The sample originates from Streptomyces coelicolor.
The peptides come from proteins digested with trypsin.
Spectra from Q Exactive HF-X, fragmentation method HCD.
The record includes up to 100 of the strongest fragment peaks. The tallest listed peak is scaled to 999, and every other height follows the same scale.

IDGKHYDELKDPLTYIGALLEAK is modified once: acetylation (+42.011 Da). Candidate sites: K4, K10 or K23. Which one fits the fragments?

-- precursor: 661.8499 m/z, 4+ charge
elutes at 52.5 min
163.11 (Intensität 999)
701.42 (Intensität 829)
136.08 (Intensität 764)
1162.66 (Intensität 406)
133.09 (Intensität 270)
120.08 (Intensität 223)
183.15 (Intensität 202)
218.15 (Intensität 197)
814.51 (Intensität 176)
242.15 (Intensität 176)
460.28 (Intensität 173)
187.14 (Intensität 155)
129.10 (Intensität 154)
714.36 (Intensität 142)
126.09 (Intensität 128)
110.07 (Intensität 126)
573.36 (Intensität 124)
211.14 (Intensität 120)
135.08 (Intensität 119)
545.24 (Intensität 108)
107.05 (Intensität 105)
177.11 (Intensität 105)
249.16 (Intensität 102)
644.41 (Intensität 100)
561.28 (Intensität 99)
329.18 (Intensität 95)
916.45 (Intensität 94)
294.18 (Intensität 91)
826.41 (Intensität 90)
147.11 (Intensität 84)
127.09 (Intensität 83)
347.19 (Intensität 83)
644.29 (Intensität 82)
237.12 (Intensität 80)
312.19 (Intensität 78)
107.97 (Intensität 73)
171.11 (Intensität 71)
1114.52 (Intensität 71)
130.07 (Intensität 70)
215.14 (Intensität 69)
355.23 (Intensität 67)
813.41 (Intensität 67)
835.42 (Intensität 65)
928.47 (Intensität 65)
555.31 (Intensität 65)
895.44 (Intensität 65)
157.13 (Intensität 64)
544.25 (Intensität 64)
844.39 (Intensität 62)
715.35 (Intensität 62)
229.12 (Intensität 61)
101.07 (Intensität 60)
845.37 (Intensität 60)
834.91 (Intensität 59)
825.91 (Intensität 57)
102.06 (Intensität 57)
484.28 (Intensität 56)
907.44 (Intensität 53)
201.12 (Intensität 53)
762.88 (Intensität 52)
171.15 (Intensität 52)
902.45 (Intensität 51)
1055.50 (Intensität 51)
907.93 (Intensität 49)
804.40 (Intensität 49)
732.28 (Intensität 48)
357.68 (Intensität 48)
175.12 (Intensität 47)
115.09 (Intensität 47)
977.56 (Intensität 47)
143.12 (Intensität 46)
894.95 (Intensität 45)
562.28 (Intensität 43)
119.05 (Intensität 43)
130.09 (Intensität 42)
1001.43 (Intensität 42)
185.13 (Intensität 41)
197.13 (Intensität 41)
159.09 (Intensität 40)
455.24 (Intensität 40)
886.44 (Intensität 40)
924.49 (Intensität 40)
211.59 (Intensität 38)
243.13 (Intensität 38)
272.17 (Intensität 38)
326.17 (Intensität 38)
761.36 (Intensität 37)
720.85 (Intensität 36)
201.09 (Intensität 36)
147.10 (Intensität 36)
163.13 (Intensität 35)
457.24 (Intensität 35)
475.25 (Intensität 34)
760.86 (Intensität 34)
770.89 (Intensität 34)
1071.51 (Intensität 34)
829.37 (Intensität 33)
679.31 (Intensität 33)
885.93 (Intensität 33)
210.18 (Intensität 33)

b6++ at 357.68, b6+ at 714.36 and b9+ at 1071.51 can be matched with the modification on K10, but not with it on K4. The ions y2+ at 218.15, y7+ at 701.42 and y8+ at 814.51 fit K10 and not K23. The position is K10, as in IDGKHYDELK(ac)DPLTYIGALLEAK.

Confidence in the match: confident, 99%
Peak annotations: y7+ (701.42); imm(Y) (136.08); y2+ (218.15); y8+ (814.51); int. IGA (242.15); y4+ (460.28); y1-H2O+ (129.10); b6+ (714.36); imm(K(ac)-NH3) (126.09); imm(H) (110.07); y5+ (573.36); y3-H2O+ (329.18); int. PLT-H2O (294.18); b14-NH3++ M+1 (826.41); y1+ (147.11); y3+ (347.19); int. PLT (312.19); int. IGAL (355.23); int. KHYD (544.25); b2+ (229.12); b14-NH3++ (825.91); imm(E) (102.06); b15-NH3++ (907.44); a2+ (201.12); b6++ (357.68); y9+ (977.56); imm(K(ac)) (143.12); y1-NH3+ (130.09); int. DPL (326.17); int. PLTY (475.25); b9+ (1071.51); b7+ (829.37)